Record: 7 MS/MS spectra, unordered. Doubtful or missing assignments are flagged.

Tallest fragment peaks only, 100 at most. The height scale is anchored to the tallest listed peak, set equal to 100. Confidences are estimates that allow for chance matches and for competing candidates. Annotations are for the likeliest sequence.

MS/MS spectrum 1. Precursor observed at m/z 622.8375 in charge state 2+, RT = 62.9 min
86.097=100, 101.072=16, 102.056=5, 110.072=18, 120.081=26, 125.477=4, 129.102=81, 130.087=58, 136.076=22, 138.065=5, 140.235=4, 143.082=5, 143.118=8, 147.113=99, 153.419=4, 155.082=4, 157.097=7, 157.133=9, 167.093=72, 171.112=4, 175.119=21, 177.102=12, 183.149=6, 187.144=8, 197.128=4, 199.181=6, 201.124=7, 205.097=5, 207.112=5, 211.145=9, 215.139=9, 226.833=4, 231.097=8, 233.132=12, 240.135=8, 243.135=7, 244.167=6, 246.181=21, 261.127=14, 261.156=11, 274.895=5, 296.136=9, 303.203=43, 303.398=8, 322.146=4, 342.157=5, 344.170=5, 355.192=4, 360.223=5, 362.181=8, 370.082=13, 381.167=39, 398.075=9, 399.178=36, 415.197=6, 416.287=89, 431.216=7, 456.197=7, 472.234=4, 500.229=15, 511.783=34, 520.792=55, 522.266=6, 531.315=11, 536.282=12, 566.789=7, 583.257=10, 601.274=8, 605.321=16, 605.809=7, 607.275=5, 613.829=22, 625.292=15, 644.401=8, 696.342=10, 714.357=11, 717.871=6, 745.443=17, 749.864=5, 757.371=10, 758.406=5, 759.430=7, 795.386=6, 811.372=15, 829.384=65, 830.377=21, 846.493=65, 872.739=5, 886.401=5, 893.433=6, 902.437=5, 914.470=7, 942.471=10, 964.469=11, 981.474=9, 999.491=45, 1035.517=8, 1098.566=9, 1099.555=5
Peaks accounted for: 86.10 imm. L/I; 110.07 imm. H; 120.08 imm. F; 129.10 y(1)-H2O; 130.09 y(1)-NH3; 143.12 internal-IG-CO; 147.11 y(1); 157.10 internal-GV; 171.11 internal-IG; 177.10 a(2); 187.14 internal-TI-CO; 197.13 internal-TI-H2O; 205.10 b(2); 215.14 internal-TI; 246.18 y(2); 296.14 internal-H[Carbamidomethyl]T; 303.20 y(3); 342.16 internal-FH[Carbamidomethyl]; 381.17 b(3)-H2O; 399.18 b(3); 415.20 b(7)^2; 416.29 y(4); 431.22 internal-TTID; 472.23 a(4); 500.23 b(4); 511.78 y(9)-H2O^2; 520.79 y(9)^2; 531.32 y(5); 601.27 b(5); 613.83 prec-H2O^2; 644.40 y(6); 696.34 b(6)-H2O; 714.36 b(6); 745.44 y(7); 811.37 b(7)-H2O; 829.38 b(7); 846.49 y(8); 914.47 a(8); 942.47 b(8); 981.47 b(9)-H2O; 999.49 b(9); 1098.57 b(10)
Matches: {"GFH[Carbamidomethyl]TTIDIGVK": "fairly confident"}
Calculated mass: 1243.6561 Da
Error: +3.5 ppm
Matched intensity: 68%
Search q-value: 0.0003
Measured neutral mass: 1243.660 Da

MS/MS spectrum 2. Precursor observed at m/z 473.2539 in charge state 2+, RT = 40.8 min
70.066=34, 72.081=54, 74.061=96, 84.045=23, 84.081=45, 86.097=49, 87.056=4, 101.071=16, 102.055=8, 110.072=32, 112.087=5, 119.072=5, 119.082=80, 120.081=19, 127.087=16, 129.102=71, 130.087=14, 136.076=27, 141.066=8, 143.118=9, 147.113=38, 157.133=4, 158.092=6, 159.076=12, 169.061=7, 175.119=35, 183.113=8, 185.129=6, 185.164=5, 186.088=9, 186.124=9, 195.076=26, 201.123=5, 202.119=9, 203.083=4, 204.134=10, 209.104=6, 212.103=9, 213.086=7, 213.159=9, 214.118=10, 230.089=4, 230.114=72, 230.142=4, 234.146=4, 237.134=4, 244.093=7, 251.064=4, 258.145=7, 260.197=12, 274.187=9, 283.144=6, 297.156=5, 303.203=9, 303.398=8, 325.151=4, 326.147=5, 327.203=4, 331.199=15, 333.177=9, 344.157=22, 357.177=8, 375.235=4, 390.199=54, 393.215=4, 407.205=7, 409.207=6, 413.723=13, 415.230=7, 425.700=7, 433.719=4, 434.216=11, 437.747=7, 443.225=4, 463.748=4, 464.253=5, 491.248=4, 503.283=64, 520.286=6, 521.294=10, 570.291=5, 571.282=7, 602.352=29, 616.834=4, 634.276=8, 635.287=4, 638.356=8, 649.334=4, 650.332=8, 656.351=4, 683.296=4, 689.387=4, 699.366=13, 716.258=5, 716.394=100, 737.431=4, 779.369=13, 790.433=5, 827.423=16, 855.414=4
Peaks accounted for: 72.08 imm. V; 74.06 a(1); 84.05 imm. Q-NH3; 84.08 imm. K-NH3; 86.10 imm. L/I; 87.06 imm. N; 101.07 imm. Q; 129.10 y(1)-H2O; 130.09 y(1)-NH3; 147.11 y(1); 185.16 internal-VL-CO; 186.12 internal-NV-CO; 202.12 a(2); 212.10 b(2)-H2O; 213.09 b(2)-NH3; 213.16 internal-VL; 214.12 internal-NV; 230.11 b(2); 244.09 internal-GE[Carbamidomethyl]; 326.15 b(3)-H2O; 327.20 internal-NVL; 333.18 y(2); 344.16 b(3); 357.18 internal-LGE[Carbamidomethyl]; 390.20 y(3); 413.72 y(7)-H2O^2; 415.23 a(4); 443.23 b(4); 464.25 prec-H2O^2; 503.28 y(4); 602.35 y(5); 699.37 y(6)-NH3; 716.39 y(6); 827.42 y(7)-NH3
Matches: {"TQNVLGE[Carbamidomethyl]K": "leaning"}
Measured neutral mass: 944.493 Da

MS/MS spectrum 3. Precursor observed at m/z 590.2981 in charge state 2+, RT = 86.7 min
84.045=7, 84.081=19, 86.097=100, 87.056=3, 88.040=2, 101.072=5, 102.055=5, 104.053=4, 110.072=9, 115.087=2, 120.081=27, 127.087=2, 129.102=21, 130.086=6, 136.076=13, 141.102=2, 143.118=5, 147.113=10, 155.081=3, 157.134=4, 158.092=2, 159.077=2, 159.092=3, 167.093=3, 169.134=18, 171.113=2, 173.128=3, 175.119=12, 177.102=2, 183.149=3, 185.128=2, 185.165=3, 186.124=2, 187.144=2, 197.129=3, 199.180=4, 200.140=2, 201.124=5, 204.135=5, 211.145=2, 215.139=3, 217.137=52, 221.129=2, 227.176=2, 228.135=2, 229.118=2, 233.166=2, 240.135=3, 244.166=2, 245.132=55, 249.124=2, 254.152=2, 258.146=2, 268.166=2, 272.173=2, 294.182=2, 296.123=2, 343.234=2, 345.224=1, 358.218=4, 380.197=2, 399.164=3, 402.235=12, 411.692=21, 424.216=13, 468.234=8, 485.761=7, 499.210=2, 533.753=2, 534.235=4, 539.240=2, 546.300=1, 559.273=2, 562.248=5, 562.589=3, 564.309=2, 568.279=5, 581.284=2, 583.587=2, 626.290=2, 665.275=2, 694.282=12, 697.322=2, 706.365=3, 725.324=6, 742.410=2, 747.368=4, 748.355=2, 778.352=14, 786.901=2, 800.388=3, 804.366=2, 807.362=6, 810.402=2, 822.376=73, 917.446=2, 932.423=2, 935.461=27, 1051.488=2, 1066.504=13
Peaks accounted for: 84.08 imm. K-NH3; 86.10 imm. L/I; 104.05 imm. M; 129.10 y(1)-H2O; 130.09 y(1)-NH3; 147.11 y(1); 159.08 internal-TG; 159.09 imm. W; 183.15 internal-LP-CO; 186.12 y(2)-H2O; 204.14 y(2); 211.15 internal-LP; 217.14 a(2); 245.13 b(2); 358.22 b(3); 402.24 y(4); 411.69 y(7)^2; 468.23 y(8)^2; 533.75 y(9)^2; 534.24 internal-LPWD[Cation:Na]; 539.24 y(5); 725.32 y(6); 778.35 b(6); 804.37 y(7)-H2O; 822.38 y(7); 917.45 y(8)-H2O; 935.46 y(8); 1066.50 y(9)
Matches: {"IMLPWDPTGK and a sodium ion in place of a proton (+21.982 Da), position not fixed by the fragments": "fairly confident"}
Measured neutral mass: 1178.582 Da

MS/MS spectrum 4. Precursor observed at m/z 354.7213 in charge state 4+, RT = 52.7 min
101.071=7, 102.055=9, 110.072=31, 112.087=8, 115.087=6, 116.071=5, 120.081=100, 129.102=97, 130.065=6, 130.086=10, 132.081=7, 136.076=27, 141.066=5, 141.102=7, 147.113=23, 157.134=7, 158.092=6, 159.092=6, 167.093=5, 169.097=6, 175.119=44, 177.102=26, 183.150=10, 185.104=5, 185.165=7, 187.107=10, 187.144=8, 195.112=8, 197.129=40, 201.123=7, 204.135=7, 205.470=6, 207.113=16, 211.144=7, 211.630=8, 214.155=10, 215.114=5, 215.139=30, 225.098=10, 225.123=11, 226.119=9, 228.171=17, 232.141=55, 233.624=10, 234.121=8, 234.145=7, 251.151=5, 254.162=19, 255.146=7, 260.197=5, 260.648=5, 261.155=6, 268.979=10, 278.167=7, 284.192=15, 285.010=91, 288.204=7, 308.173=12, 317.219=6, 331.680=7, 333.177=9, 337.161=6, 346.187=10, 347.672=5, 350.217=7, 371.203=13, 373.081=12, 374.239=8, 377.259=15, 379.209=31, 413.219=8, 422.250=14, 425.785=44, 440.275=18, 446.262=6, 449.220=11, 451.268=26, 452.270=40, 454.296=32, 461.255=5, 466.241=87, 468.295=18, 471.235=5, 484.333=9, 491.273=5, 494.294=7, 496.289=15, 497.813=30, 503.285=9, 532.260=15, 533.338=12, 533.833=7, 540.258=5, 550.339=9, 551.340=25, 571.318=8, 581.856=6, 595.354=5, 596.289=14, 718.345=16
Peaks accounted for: 112.09 imm. R-NH3; 158.09 y(1)-NH3; 175.12 y(1); 211.63 b(4)^2; 254.16 b(2); 255.15 b(5)^2; 284.19 y(7)^3; 350.22 prec-H2O^4; 377.26 y(6)^2; 422.25 b(4); 425.79 y(7)^2; 440.28 y(12)^3; 454.30 y(8)^2; 491.27 b(5)-H2O; 497.81 y(9)^2; 581.86 y(11)^2
Matches: {"PRPASGPIRPIVR": "confident"}
Calculated mass: 1414.8521 Da
Error: +2.8 ppm
Matched intensity: 17%
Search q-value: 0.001
Measured neutral mass: 1414.856 Da
Specificity: one end was not made by the enzyme

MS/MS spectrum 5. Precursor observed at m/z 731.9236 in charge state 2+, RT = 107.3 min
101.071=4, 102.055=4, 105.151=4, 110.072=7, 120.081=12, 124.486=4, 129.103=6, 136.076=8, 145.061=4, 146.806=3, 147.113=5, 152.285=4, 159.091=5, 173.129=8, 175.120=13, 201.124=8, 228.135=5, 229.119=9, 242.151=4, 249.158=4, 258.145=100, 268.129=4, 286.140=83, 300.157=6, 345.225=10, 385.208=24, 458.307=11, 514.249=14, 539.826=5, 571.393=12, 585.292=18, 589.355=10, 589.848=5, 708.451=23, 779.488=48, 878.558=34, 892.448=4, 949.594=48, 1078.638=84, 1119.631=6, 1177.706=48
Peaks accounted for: 102.06 imm. E; 110.07 imm. H; 145.06 a(1); 175.12 y(1); 201.12 internal-VE-CO; 229.12 internal-VE; 242.15 internal-AVA; 258.15 a(2); 268.13 b(2)-H2O; 286.14 b(2); 300.16 internal-VEA; 345.23 y(3); 385.21 b(3); 458.31 y(4); 514.25 b(4); 539.83 y(10)^2; 571.39 y(5); 585.29 b(5); 589.36 y(11)^2; 708.45 y(6); 779.49 y(7); 878.56 y(8); 892.45 b(8); 949.59 y(9); 1078.64 y(10); 1177.71 y(11)
Matches: {"D[Carbamidomethyl]LVEAVAHILGIR": "doubtful", "[Carbamidomethyl]-DLVEAVAHILGIR": "doubtful"}
The fragments leave the site open.
Measured neutral mass: 1461.833 Da

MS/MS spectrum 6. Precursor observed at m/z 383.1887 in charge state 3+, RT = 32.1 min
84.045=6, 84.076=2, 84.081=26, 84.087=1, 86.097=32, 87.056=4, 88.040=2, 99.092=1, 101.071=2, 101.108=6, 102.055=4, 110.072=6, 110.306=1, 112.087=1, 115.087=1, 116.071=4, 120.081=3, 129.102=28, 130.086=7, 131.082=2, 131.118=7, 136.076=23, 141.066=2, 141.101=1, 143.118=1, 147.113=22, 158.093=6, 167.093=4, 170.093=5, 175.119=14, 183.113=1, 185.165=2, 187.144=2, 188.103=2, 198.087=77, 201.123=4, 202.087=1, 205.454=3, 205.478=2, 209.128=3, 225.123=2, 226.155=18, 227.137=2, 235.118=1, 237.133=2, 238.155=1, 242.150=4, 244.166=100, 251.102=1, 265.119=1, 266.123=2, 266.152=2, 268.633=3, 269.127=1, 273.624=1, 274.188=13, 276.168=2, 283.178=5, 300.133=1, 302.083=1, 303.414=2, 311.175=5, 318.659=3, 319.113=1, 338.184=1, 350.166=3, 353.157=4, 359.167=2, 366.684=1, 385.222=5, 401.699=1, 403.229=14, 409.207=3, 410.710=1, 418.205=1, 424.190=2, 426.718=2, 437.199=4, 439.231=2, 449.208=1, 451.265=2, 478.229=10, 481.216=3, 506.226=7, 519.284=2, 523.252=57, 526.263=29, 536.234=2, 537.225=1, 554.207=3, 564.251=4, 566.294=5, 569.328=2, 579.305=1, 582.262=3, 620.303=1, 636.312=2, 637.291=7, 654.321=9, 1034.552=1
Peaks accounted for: 84.05 imm. E-H2O; 102.06 imm. E; 110.07 imm. H; 112.09 imm. R-NH3; 131.08 a(2); 136.08 imm. Y; 141.07 b(2)-H2O; 158.09 y(1)-NH3; 175.12 y(1); 274.19 y(2); 353.16 b(3); 385.22 y(3)-H2O; 403.23 y(3); 424.19 b(4); 481.22 b(5); 564.25 b(6)-H2O; 566.29 y(4); 582.26 b(6)
Matches: {"SAH[Carbamidomethyl]AGTYEVR": "tentative", "[Carbamidomethyl]-SAHAGTYEVR": "doubtful"}
The fragments leave the site open.
Measured neutral mass: 1146.544 Da

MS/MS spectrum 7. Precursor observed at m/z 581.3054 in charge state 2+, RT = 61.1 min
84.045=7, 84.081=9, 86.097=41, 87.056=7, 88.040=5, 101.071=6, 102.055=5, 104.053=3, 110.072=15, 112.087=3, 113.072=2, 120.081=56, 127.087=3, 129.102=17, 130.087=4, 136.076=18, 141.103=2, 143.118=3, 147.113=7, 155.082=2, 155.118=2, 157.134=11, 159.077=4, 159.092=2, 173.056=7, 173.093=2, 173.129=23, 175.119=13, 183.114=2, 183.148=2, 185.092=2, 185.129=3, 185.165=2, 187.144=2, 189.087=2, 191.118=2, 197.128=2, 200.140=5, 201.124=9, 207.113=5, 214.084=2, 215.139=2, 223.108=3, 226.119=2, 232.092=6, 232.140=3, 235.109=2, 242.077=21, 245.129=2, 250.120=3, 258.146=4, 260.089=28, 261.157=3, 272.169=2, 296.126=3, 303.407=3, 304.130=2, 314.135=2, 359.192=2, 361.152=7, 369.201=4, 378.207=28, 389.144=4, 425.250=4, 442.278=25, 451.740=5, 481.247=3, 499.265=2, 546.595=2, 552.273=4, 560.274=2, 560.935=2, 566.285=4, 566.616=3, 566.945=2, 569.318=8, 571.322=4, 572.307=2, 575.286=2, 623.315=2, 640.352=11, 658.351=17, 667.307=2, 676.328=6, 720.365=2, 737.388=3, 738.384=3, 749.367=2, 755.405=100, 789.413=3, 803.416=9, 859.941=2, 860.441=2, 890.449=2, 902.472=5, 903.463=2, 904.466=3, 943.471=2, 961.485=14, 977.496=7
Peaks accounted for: 86.10 imm. L/I; 110.07 imm. H; 112.09 imm. R-NH3; 136.08 imm. Y; 173.13 a(2); 175.12 y(1); 183.11 b(2)-H2O; 201.12 b(2); 232.14 y(2); 258.15 b(3); 359.19 b(4); 369.20 y(3); 481.25 y(9)^2; 569.32 y(5); 575.29 b(6)-H2O; 640.35 y(6); 803.42 y(7); 904.47 y(8); 943.47 y(9)-H2O; 961.49 y(9)
Matches: {"SLGTYASLHGR": "confident"}
Calculated mass: 1160.5938 Da
Error: +2.1 ppm
Matched intensity: 26%
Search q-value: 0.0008
Measured neutral mass: 1160.596 Da
Specificity: one end was not made by the enzyme

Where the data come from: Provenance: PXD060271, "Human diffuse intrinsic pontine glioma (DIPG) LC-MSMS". The sample was obtained from Homo sapiens. The study examines how H3.3K27M oncohistones drive CREB5/ID1 expression to sustain stem-like states in diffuse intrinsic pontine glioma (DIPG) cells, and how CREB5 works with the chromatin remodeler BRG1. This dataset is an anti-Flag immunoprecipitation mass spectrometry experiment in DIPG cells, comparing a Flag-tagged bait with an empty vector control. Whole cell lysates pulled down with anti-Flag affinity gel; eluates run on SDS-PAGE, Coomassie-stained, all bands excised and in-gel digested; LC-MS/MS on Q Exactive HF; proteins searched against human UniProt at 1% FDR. Sample details: material: cells; extract: anti-Flag immunoprecipitation. For digestion, trypsin was used. MS instrument: Q Exactive HF | fragmentation: HCD.